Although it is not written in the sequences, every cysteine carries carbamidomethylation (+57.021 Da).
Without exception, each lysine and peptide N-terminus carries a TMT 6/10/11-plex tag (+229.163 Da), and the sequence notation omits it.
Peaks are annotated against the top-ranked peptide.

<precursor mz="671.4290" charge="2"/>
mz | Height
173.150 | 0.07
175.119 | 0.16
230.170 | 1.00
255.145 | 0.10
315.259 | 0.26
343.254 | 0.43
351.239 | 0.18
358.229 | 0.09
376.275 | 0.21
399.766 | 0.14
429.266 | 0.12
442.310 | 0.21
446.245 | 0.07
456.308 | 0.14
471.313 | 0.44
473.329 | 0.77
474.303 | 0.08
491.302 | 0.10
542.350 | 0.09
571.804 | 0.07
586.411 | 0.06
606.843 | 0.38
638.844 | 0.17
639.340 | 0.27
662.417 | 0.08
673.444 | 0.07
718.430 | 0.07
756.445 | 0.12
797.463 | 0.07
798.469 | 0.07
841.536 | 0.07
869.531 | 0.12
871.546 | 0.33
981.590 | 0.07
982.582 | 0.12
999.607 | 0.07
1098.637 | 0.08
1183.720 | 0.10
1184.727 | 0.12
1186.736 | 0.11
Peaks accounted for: 376.275 = y1 | 473.329 = y2 | 586.411 = y3 | 673.444 = y4 | 871.546 = y6 | 999.607 = y7 | 343.254 = b1 | 471.313 = b2 | 756.445 = b5 | 869.531 = b6 | 981.590 = y7-H2O | 982.582 = y7-NH3 | 491.302 = y7-H2O(2+) | 315.259 = a1 | 841.536 = a6 | 230.170 = tag ion
Peptide candidates:
#1 IQPTSLPK | almost certain
PTMs: only the fixed ones
Molecular formula: C56[13C]8H110N12[15N]2O16
Calculated monoisotopic mass: 1340.8433 Da
Precursor mass error: +0.1 ppm
Neutral mass: 1340.843 Da

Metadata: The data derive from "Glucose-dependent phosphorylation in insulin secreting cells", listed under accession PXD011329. The sample under study is from Rattus norvegicus. Sample details: strain: INS-1E; material: cell lysate; medium: Krebs-Ringer bicarbonate HEPES buffer; multiplexed conditions: high glucose 16.7 mM and low glucose 2.5 mM at 5, 30 and 60 min. Protein digestion was performed with trypsin. MS used: LTQ Orbitrap Elite.